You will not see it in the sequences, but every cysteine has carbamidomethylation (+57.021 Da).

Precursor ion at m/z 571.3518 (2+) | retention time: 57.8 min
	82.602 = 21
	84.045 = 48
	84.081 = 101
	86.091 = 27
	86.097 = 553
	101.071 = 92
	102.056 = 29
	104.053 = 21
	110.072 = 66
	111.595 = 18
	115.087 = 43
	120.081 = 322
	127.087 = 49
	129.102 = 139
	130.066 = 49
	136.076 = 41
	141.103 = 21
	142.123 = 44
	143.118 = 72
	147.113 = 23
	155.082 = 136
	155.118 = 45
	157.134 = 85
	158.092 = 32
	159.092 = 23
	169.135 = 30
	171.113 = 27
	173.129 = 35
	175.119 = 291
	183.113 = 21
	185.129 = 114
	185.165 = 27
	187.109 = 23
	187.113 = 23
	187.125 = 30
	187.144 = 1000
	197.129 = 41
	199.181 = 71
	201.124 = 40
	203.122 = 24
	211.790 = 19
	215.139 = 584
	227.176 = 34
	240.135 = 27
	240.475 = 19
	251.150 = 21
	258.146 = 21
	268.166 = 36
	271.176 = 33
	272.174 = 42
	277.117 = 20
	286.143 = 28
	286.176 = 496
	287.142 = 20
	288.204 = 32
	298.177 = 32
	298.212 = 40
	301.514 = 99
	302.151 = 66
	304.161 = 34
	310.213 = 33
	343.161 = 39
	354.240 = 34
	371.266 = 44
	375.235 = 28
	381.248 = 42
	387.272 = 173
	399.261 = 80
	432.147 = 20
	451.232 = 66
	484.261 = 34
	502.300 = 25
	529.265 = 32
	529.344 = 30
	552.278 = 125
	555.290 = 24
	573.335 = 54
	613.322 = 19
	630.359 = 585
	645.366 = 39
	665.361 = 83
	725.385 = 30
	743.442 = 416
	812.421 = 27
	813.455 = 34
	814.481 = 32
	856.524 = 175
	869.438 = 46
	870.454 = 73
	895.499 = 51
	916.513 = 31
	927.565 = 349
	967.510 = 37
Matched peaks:
m/z 86.097: imm. L/I
m/z 143.118: internal LG-CO
m/z 157.134: internal LA-CO
m/z 158.092: y1-NH3
m/z 171.113: internal LG
m/z 175.119: y1
m/z 185.129: internal LA
m/z 187.144: a2
m/z 197.129: b2-H2O
m/z 199.181: internal LL-CO
m/z 215.139: b2
m/z 227.176: internal LL
m/z 268.166: b3-H2O
m/z 271.176: y2-NH3
m/z 286.143: internal ADV
m/z 286.176: b3
m/z 288.204: y2
m/z 298.212: internal LAL
m/z 343.161: internal GADV
m/z 371.266: a4
m/z 381.248: b4-H2O
m/z 387.272: y3
m/z 399.261: b4
m/z 502.300: y4
m/z 573.335: y5
m/z 630.359: y6
m/z 743.442: y7
m/z 856.524: y8
m/z 927.565: y9
What it could be:
1. TLALLGADVLR | 0.99
Modified residues: none | Molecular formula: C51H92N14O15 | Matched intensity: 65% | Bond coverage: 9 of 10 | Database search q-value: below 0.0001 | Source protein: CoA transferase (OGH68_07945, A0ABY6I6C3) | Protein positions: 244-254 | Observed mass: 1140.689 Da
Likely co-fragmented peptide: GDEKVTIPGFLTFER (3+), giving y2 304.161, y3 451.232, b5 529.265, y4 552.278, y5 665.361

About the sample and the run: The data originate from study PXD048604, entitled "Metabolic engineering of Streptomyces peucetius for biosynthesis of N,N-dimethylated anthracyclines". Taxonomy: Streptomyces peucetius subsp. caesius. Digest: trypsin. MS instrument: Q Exactive HF | fragmentation: HCD.